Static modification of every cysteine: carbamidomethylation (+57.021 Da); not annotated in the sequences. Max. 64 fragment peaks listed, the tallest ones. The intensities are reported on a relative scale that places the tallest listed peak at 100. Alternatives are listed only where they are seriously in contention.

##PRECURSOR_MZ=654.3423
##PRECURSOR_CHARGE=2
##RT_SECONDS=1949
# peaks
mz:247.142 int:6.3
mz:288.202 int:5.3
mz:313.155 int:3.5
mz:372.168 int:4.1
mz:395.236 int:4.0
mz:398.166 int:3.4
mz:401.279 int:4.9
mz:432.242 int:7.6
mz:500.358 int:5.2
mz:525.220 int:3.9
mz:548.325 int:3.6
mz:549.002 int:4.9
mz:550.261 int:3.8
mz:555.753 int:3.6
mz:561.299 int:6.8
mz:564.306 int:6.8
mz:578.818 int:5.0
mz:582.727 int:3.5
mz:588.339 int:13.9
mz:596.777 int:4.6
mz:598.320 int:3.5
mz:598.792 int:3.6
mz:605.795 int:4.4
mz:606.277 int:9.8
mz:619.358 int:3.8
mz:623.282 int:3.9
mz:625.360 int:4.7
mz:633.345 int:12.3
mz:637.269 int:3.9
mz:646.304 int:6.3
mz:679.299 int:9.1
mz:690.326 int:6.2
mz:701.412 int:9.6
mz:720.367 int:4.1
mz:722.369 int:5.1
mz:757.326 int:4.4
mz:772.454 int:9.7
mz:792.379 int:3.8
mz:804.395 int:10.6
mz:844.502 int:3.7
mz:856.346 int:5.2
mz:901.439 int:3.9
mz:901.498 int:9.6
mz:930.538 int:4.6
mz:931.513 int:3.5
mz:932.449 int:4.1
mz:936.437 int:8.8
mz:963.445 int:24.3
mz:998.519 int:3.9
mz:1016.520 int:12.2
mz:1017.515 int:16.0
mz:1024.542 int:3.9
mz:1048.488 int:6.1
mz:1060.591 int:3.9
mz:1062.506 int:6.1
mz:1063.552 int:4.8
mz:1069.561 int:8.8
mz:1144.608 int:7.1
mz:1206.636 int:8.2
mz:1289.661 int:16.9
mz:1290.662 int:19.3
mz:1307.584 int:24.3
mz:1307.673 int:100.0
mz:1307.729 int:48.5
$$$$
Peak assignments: 1307.67 parent | 588.34 y6 | 1016.52 y10 | 772.45 y8 | 701.41 y7 | 901.50 y9 | 432.24 y4 | 1144.61 y11 | 564.31 y11-NH3^2+ | 1048.49 b10 | 720.37 b6 | 998.52 y10-H2O
Match: YKDEALGVGDIK
Probability correct: 0.99
Chemical formula: C58H94N14O20 | Precursor mass error: -5.2 ppm | Intensity explained: 33% | Backbone bonds with an ion: 8 of 11 | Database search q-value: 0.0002 | Precursor neutral mass: 1306.670 Da

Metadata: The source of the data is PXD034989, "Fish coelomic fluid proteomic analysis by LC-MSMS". Proteolysis was carried out with trypsin. The mass spectrometer was timsTOF Pro.